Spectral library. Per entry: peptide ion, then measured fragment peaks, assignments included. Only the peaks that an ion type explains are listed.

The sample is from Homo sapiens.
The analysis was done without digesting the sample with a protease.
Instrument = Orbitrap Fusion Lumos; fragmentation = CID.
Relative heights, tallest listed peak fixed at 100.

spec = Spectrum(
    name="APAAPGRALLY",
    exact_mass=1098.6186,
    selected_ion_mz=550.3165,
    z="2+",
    masses=np.array([240.1337,283.1753,311.1703,395.2338,459.7787,514.7966,789.4603,805.4694,860.4962,918.5498,931.5350]),
    heights=np.array([16,9,25,6,35,10,100,13,13,11,13]),
    assignment=["b3","a4","b4","y7²⁺","b10²⁺","y10²⁺","y7","b9","y8","b10","y9"]
)
P(correct): 99%

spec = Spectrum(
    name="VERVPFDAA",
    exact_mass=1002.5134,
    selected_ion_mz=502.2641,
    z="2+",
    masses=np.array([422.2199,448.7332,457.7397,484.2876,520.2382,619.3082,728.4088,843.4380]),
    heights=np.array([4,4,100,33,20,4,4,18]),
    assignment=["b7²⁺","b8-H2O²⁺","b8²⁺","b4","y5","y6","b6","b7"]
)
P(correct): 99%

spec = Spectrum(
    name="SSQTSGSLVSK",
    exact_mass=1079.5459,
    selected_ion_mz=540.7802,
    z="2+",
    masses=np.array([234.1442,333.2121,404.1757,444.7425,446.2964,453.7471,491.2088,590.3500,677.3821,778.4286,829.4030,847.4135,888.4784]),
    heights=np.array([45,17,24,74,17,79,23,85,65,100,15,18,15]),
    assignment=["y2","y3","b4","y9-H2O²⁺","y4","y9²⁺","b5","y6","y7","y8","b9-H2O","b9","y9-H2O"]
)
P(correct): 99%